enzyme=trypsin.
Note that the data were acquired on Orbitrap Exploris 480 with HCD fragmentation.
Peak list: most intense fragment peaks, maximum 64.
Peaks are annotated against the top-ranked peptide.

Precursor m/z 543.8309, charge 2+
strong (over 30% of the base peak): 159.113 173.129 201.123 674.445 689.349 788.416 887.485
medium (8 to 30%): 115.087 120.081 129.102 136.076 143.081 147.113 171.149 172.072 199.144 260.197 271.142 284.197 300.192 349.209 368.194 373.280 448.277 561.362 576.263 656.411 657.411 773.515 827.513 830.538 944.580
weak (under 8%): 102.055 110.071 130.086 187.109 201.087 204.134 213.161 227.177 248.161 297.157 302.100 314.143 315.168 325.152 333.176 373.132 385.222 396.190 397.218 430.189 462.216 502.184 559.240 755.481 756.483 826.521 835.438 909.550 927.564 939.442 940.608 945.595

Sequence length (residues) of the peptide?
Residue count: 11.

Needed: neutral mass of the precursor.
1085.647 Da, found by subtracting 1.00728 from the m/z and multiplying the difference by 2.

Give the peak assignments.
147.113 = y1 +K, 248.161 = y2 +T, 349.209 = y3 +T, 448.277 = y4 +V, 561.362 = y5 +L, 674.445 = y6 +I, 773.515 = y7 +V, 830.538 = y8 +G, 944.580 = y9 +N, 143.081 = b2 +AA, 314.143 = b4 +NG, 129.102 = y1-H2O, 130.086 = y1-NH3, 756.483 = y7-NH3, 396.190 = b5-NH3, 115.087 = a2, 271.142 = internal NGV

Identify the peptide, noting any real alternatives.
AANGVILVTTK (high, 99%)
Probable second peptide in the scan: SIVVLNEEGK [z=2] - 201.123 = b2, 204.134 = y2, 300.192 = b3, 333.176 = y3, 462.216 = y4, 576.263 = y5, 689.349 = y6, 788.416 = y7, 887.485 = y8